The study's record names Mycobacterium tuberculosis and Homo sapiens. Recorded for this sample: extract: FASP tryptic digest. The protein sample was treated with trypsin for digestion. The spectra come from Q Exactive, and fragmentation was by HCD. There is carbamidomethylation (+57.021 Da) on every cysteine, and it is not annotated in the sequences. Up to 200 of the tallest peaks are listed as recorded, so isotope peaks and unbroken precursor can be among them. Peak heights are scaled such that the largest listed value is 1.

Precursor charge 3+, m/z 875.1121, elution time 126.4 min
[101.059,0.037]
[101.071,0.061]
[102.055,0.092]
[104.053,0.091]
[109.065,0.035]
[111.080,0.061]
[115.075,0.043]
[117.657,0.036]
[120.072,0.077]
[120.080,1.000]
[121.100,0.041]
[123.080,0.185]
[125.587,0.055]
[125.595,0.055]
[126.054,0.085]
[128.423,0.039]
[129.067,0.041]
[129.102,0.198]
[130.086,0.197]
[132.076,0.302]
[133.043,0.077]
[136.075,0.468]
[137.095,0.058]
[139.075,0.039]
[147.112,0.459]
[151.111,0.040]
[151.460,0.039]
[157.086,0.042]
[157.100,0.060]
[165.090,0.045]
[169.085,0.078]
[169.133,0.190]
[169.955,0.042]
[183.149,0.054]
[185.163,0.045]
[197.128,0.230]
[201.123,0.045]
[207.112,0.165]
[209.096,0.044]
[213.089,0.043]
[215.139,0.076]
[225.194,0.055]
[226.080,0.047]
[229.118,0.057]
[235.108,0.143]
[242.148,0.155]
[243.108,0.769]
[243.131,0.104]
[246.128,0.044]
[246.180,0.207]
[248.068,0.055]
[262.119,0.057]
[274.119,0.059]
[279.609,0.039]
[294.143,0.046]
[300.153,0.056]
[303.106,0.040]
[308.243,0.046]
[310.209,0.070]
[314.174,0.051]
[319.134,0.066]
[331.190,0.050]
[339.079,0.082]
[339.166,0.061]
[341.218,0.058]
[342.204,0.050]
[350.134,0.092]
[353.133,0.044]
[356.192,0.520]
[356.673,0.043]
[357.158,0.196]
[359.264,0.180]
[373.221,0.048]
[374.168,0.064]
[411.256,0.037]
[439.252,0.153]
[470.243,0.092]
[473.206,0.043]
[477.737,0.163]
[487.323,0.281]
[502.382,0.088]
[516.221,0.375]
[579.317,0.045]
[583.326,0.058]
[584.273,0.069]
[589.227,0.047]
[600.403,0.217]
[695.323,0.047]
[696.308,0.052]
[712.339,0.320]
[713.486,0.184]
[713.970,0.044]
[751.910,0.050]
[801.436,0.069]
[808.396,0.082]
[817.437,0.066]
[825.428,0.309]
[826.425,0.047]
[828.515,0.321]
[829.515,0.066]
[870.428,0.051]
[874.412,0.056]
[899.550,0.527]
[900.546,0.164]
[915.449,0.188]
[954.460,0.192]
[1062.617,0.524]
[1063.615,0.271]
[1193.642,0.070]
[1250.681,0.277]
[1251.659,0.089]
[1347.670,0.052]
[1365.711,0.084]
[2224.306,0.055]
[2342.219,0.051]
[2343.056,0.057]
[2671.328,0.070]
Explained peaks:
147.112,y1
246.180,y2
359.264,y3
487.323,y4
600.403,y5
713.486,y6
828.515,y7
899.550,y8
1062.617,y9
1193.642,y10
1250.681,y11
243.108,b2
356.192,b3
516.221,b4
712.339,b6
825.428,b7
954.460,b8
129.102,y1-H2O
130.086,y1-NH3
1347.670,y12-NH3
226.080,b2-NH3
339.166,b3-NH3
695.323,b6-NH3
808.396,b7-NH3
169.133,int PV-CO
197.128,int PV
201.123,int DL-CO
207.112,int SF-CO
215.139,int IE-CO
229.118,int DL
235.108,int SF
242.148,int QL
243.131,int IE
246.128,int LC-CO
262.119,int FN
274.119,int LC
300.153,int ADL
310.209,int PVI
341.218,int QLV
350.134,int YAD
357.158,int CPV
439.252,int PVIE
470.243,int LCPV
101.071,imm(Q)
102.055,imm(E)
104.053,imm(M)
120.080,imm(F)
133.043,imm(C(cam))
136.075,imm(Y)
826.425,b7 iso1
829.515,y7 iso1
900.546,y8 iso1
1063.615,y9 iso1
What it could be:
- NQLCPVIEASFNGMYADLLQLVK | 99%
PTMs: only the fixed ones | Error: -1.6 ppm | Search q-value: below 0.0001 | Order not shown by the fragments: N1-Q2, P5-V6, A9-N12